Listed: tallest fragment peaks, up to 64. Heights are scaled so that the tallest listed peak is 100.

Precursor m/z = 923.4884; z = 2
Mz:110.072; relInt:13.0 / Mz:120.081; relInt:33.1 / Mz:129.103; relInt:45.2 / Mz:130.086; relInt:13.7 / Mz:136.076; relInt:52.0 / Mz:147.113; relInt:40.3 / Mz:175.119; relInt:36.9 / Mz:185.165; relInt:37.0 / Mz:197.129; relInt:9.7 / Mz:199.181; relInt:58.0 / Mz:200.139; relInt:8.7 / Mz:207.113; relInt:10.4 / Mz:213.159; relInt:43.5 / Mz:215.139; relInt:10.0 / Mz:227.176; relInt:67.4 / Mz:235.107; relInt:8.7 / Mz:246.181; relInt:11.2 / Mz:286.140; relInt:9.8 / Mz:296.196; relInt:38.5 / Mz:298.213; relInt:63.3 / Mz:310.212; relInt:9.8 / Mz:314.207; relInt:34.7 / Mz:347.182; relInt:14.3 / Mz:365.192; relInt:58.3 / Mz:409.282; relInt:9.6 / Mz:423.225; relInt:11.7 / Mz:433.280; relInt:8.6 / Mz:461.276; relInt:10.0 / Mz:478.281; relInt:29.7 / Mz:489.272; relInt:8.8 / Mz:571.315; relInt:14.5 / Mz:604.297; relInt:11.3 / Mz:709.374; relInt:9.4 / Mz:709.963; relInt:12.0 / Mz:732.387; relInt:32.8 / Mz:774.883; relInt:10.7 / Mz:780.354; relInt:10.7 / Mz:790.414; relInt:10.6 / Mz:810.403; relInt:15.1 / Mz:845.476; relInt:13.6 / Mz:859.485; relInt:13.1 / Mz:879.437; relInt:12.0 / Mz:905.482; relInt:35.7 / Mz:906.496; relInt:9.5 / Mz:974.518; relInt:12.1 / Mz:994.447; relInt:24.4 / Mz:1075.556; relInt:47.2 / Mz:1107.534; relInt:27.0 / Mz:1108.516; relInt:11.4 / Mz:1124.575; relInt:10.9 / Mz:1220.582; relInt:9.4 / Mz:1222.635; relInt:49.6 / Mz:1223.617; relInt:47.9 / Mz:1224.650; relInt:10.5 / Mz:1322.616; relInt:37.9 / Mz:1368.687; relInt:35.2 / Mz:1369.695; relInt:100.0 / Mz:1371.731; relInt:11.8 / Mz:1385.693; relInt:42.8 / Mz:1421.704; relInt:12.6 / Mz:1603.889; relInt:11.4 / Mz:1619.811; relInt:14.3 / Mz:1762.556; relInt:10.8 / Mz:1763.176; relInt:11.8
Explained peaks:
147.113 y1 +K
246.181 y2 +V
489.272 y4 +DQ
604.297 y5 +D
732.387 y6 +K
845.476 y7 +L
974.518 y8 +E
1075.556 y9 +T
1222.635 y10 +F
1385.693 y11 +Y
774.883 y12++ +Y
1619.811 y13 +A
810.403 y13++
227.176 b2 +LL
298.213 b3 +A
461.276 b4 +Y
129.103 y1-H2O
130.086 y1-NH3
199.181 a2
433.280 a4
207.113 internal AY-CO
235.107 internal AY
120.081 Imm-F
136.076 Imm-Y
Leading candidate: LLAYYFTELKDDQVK
How sure: firm
Molecular formula: C87H132N18O26; Theoretical neutral mass: 1844.9560 Da; Precursor error: +3.4 ppm; Explained intensity: 44%; Cleavages seen: 12 of 14; Protein: Hexokinase-1 (HK1, P19367); Location: 6-20; Organism: Homo sapiens; Neutral mass: 1844.962 Da

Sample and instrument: The material is from Homo sapiens. Ions fragmented via HCD.